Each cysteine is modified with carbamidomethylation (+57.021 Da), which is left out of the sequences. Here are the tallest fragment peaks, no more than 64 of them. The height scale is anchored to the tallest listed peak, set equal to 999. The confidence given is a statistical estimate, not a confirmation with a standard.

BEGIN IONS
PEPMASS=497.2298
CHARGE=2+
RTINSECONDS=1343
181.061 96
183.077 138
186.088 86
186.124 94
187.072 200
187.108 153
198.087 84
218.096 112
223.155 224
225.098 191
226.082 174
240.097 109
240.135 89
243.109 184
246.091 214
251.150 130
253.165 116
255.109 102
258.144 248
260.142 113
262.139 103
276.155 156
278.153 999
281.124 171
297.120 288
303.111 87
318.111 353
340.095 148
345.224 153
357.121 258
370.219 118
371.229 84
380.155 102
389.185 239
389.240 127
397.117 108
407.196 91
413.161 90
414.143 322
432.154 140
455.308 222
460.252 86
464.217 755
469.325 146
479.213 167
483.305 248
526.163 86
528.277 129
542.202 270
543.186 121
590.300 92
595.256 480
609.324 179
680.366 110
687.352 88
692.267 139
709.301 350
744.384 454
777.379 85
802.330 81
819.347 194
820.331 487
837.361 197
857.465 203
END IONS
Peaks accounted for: 260.142 [y2-H2O], 278.153 [y2], 303.111 [internal NMG], 318.111 [internal MGE], 389.185 [y3-H2O], 407.196 [y3], 432.154 [internal NMGE], 464.217 [y4], 595.256 [y5], 709.301 [y6], 819.347 [y7-H2O], 820.331 [y7-NH3], 837.361 [y7]
Sequence: GVQNMGEMK, probability 99%
Formula: C39H68N12O14S2
Calculated monoisotopic mass: 992.4419 Da
Error: +3.1 ppm
Share of listed intensity explained: 36%
Bonds covered: 6 of 8
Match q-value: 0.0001
Species: Leishmania mexicana
Measured neutral mass: 992.445 Da

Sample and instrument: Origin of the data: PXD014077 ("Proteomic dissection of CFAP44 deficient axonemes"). The biological material was derived from Leishmania mexicana MHOM/GT/2001/U1103. Conditions of this sample: strain: MHOM/GT/2001/U1103 Cas9 T7; material: flagellar skeletons (axonemes) of promastigotes; genotype: parental (Cas9 T7); extract: detergent- and salt-insoluble flagellar skeleton fraction. Proteolytic enzyme: trypsin. Acquisition: HCD on Q Exactive.